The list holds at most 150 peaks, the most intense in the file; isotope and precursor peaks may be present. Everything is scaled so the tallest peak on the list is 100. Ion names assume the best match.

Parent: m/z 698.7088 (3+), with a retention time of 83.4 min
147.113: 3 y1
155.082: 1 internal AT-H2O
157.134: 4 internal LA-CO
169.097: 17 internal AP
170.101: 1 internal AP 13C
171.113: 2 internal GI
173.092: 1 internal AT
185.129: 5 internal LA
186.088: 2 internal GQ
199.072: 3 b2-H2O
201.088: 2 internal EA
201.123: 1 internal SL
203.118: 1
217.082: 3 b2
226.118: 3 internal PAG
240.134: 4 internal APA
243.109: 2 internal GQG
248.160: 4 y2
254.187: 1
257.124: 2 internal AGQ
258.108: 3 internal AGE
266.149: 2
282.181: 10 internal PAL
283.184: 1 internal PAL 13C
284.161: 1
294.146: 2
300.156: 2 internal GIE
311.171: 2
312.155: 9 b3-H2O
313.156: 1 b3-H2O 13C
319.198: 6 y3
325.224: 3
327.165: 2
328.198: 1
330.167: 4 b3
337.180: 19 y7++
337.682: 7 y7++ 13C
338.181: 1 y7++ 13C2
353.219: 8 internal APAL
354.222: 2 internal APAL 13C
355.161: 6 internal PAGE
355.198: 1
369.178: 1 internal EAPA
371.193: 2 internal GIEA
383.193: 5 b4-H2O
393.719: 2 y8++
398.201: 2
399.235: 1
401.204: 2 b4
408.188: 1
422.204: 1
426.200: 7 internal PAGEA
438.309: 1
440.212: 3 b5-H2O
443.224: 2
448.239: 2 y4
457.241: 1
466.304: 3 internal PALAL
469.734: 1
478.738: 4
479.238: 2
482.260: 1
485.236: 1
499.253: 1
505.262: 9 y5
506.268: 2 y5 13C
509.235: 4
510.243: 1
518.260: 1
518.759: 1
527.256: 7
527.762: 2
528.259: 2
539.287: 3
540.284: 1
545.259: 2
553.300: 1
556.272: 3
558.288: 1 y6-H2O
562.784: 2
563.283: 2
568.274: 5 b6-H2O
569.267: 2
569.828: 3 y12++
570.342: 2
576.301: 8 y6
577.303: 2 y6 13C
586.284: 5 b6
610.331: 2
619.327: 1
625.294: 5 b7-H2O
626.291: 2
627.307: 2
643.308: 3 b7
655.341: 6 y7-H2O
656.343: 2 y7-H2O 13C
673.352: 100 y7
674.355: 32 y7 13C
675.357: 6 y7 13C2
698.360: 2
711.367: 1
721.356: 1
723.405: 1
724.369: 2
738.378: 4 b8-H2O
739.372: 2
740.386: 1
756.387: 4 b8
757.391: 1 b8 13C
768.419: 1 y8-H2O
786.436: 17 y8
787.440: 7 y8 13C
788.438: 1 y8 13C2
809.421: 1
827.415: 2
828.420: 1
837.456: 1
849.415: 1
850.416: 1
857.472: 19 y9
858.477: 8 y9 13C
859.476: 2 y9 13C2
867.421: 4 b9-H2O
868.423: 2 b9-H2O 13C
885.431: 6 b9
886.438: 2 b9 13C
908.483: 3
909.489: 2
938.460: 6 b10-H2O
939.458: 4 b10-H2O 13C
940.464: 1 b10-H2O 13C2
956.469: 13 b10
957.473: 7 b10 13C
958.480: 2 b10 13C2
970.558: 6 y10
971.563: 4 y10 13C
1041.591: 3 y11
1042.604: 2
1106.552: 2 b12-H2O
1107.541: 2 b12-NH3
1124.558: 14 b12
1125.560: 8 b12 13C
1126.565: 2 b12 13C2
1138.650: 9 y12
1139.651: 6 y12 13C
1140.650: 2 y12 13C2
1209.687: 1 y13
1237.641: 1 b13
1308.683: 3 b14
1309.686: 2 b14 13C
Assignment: ESLAGQGIEAPALALPAGEATK
Confidence: 0.99
Close rivals: none close
Calculated monoisotopic mass: 2093.1004 Da | Mass error: +2.0 ppm | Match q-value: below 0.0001 | Organism: Paracoccus denitrificans | Neutral mass: 2093.105 Da | Stretches of unproven order: E1-S2, G5-Q6

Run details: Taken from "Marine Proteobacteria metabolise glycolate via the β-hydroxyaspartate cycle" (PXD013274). The material is from Paracoccus denitrificans PD1222. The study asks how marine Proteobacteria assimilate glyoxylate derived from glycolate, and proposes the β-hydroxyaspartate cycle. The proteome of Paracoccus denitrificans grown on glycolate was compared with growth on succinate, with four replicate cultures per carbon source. Sample conditions: strain: PD1222; material: cells; time: mid-exponential phase; extract: SDS lysate, tryptic peptides (SP3). Proteins were subjected to digestion with trypsin. Instrument | Q Exactive.